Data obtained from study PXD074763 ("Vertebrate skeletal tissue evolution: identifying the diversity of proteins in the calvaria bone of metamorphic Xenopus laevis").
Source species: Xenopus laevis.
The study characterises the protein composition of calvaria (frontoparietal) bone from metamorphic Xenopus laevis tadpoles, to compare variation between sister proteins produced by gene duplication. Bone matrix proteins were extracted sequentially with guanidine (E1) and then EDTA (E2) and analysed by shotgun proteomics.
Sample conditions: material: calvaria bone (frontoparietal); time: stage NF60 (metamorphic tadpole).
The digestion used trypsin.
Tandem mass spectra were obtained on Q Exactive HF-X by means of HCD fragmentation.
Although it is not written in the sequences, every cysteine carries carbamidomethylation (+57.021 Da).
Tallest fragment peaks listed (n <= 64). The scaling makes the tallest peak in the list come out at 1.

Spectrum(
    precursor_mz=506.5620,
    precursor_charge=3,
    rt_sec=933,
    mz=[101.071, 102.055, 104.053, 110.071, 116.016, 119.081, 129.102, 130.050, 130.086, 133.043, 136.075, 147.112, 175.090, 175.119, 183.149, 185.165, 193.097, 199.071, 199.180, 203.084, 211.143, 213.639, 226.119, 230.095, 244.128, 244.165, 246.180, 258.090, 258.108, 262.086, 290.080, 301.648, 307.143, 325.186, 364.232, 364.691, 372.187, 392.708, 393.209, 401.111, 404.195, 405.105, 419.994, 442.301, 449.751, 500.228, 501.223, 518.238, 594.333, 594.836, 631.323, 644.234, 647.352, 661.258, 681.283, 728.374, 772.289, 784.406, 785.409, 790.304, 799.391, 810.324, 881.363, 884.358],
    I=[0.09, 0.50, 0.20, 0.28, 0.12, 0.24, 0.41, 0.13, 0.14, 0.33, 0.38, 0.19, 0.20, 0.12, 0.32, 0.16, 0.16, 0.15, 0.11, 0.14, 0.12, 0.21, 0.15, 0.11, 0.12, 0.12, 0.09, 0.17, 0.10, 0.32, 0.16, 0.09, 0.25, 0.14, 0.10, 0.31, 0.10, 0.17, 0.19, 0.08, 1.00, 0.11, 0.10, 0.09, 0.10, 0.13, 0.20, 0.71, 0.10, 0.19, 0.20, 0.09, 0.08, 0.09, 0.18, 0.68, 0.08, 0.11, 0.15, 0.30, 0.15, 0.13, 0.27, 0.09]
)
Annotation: 147.112 is y1; 307.143 is y2; 404.195 is y3; 518.238 is y4; 631.323 is y5; 728.374 is y6; 364.691 is y6++; 244.128 is b2; 372.187 is b3; 661.258 is b5; 790.304 is b6; 129.102 is y1-H2O; 130.086 is y1-NH3; 500.228 is y4-H2O; 226.119 is b2-H2O; 644.234 is b5-NH3; 772.289 is b6-H2O; 325.186 is int. PIN; 101.071 is immonium Q; 102.055 is immonium E; 133.043 is immonium C(cam)
Possible sequences:
#1 DKQECEPINPCK (0.99)
Modified residues: only the fixed ones | Chemical formula: C61H100N18O23S2 | Calculated monoisotopic mass: 1516.6650 Da | Mass error: -0.6 ppm | Intensity explained: 47% | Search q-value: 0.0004